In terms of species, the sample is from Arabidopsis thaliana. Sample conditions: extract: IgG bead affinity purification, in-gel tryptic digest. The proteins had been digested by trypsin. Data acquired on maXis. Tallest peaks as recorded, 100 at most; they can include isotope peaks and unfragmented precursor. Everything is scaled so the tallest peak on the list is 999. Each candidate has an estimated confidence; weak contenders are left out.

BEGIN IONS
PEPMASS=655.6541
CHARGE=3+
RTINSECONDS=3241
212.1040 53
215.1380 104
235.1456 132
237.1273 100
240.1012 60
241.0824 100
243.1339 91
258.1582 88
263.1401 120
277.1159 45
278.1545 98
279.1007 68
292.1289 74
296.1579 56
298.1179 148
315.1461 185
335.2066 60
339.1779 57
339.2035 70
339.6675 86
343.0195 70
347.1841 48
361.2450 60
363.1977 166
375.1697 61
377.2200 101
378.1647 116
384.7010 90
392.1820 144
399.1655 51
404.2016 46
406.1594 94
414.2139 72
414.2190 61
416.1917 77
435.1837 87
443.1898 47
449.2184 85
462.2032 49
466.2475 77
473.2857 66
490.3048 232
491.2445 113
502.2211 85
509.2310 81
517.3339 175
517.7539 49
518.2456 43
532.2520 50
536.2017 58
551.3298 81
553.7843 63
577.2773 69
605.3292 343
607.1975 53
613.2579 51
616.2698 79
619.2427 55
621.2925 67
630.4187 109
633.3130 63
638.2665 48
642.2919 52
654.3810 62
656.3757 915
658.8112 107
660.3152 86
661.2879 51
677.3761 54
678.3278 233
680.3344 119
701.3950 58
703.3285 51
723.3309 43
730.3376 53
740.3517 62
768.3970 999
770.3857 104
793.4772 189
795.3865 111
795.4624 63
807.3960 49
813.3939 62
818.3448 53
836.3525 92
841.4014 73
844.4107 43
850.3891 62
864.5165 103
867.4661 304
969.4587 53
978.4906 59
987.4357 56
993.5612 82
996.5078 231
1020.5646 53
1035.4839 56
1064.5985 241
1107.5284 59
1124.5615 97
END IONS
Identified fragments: 278.1545 y2, 377.2200 y3, 490.3048 y4, 605.3292 y5, 768.3970 y6, 384.7010 y6²⁺, 867.4661 y7, 996.5078 y8, 1124.5615 y9, 263.1401 b2, 449.2184 b3, 577.2773 b4, 678.3278 b5, 841.4014 b6, 969.4587 b7, 473.2857 y4-NH3, 978.4906 y8-H2O, 1107.5284 y9-NH3, 553.7843 y9-H2O²⁺, 660.3152 b5-H2O, 661.2879 b5-NH3, 235.1456 a2, 813.3939 a6, 378.1647 VYD internal, 392.1820 EVY internal, 414.2139 VWQ internal, 416.1917 WQT internal
Sequences that fit:
#1 YVWQTYQEVYDIVMK	99%
Mods: none
Error: +0.8 ppm
Backbone bonds with an ion: 12 of 14
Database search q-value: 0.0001
Measured neutral mass: 1963.940 Da
Residues whose order the peaks leave open: Y1-V2, M14-K15